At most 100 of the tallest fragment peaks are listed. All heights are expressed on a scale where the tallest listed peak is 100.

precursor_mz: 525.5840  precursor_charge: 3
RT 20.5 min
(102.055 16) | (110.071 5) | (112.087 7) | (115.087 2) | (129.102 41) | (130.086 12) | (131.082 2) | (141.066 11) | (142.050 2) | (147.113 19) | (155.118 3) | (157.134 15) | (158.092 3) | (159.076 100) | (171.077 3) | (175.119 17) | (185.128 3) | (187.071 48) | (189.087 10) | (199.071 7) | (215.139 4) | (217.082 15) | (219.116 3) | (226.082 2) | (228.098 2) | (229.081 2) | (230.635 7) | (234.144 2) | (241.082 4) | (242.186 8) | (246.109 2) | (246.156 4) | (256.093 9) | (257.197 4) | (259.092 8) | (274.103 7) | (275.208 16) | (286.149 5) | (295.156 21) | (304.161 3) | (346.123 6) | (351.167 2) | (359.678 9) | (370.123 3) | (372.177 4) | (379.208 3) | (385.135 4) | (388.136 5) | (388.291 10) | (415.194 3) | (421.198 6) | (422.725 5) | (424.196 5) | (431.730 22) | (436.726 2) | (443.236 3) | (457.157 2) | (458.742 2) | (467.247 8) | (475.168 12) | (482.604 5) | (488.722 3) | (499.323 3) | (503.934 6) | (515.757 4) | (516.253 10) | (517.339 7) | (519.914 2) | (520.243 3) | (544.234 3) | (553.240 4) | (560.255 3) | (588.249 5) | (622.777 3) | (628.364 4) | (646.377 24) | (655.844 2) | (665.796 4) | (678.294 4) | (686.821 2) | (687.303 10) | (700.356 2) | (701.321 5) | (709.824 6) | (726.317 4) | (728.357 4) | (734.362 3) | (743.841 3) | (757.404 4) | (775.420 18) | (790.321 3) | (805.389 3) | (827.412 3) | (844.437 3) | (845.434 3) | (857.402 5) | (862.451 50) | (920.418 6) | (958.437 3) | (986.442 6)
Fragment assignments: [(175.119, "y1 +R"), (304.161, "y2 +E"), (230.635, "y3^2 +R"), (295.156, "y4^2 +E"), (359.678, "y5^2 +E"), (424.196, "y6^2 +E"), (488.722, "y7^2 +E"), (553.240, "y8^2 +E"), (421.198, "y9^3 +R"), (185.128, "b2 +AL"), (728.357, "b6"), (857.402, "b7 +E"), (986.442, "b8 +E"), (158.092, "y1-17"), (286.149, "y2-18"), (443.236, "y3-17"), (701.321, "y5-17"), (351.167, "y5-17^2"), (415.194, "y6-18^2"), (544.234, "y8-18^2"), (622.777, "y9-17^2"), (687.303, "y10-17^2"), (743.841, "y11-17^2"), (157.134, "a2"), (519.914, "p-17^3"), (102.055, "immonium E"), (112.087, "immonium R-17"), (520.243, "p-17^3 isotope")]
Best candidate: ALEREEEEERER
How sure: near certain, 99%
Other contenders: n/a
Mods: none | Formula: C62H103N21O27 | Calculated monoisotopic mass: 1573.7332 Da | Matched intensity: 22% | Bonds covered: 10 of 11 | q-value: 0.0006 | Protein: Pre-mRNA-processing factor 40 homolog B (PRPF40B, Q6NWY9) | Location: 470-481 | Measured neutral mass: 1573.730 Da

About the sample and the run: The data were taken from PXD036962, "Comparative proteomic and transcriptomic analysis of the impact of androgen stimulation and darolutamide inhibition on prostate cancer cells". Sample from Homo sapiens. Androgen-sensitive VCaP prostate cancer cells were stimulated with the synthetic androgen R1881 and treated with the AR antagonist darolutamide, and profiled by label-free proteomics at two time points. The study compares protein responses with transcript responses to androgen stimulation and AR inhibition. For digestion, trypsin was used. Setup: Q Exactive Plus, HCD.